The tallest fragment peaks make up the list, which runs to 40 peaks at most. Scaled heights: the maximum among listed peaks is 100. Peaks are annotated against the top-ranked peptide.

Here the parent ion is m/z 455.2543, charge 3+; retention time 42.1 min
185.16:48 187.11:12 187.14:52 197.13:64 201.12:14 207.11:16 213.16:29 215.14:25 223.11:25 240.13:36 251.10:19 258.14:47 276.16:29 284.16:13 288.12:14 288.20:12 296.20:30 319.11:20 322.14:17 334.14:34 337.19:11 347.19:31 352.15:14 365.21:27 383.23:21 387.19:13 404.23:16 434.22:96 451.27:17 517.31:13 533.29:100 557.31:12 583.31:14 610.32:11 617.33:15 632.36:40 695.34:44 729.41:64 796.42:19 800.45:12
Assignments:
276.16  y2
347.19  y3
434.22  y4
533.29  y5
632.36  y6
729.41  y7
365.21  y7++
800.45  y8
213.16  b2
258.14  y2-H2O
296.20  b3-H2O
383.23  b4-H2O
617.33  b6-H2O
185.16  a2
187.11  int(VS)
187.14  int(LT-CO)
197.13  int(PV)
215.14  int(LT)
223.11  int(SY-CO)
251.10  int(SY)
288.12  int(SAE)
322.14  int(SYA)
334.14  int(TSY-H2O)
352.15  int(TSY)
387.19  int(VSAE)
583.31  int(PVVSAE)
Best candidate: VLTSYAPVVSAEK 0.99
Modifications: none | Molecular formula: C62H102N14O20 | Monoisotopic mass: 1362.7395 Da | Error: +1.2 ppm | Stretches of unproven order: V1-L2, T3-Y5, E12-K13

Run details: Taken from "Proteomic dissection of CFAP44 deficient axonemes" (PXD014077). The sample was sourced from Leishmania mexicana MHOM/GT/2001/U1103. The study asks how loss of the axonemal protein CFAP44 changes the protein composition of the Leishmania mexicana flagellar axoneme. Flagellar skeletons were purified from CFAP44 knockout promastigotes and the parental Cas9 T7 line and compared by label-free quantitative proteomics. Sample details: strain: MHOM/GT/2001/U1103 Cas9 T7; material: flagellar skeletons (axonemes) of promastigotes; genotype: parental (Cas9 T7); extract: detergent- and salt-insoluble flagellar skeleton fraction. Proteins were digested with trypsin. MS instrument: Q Exactive | fragmentation: HCD.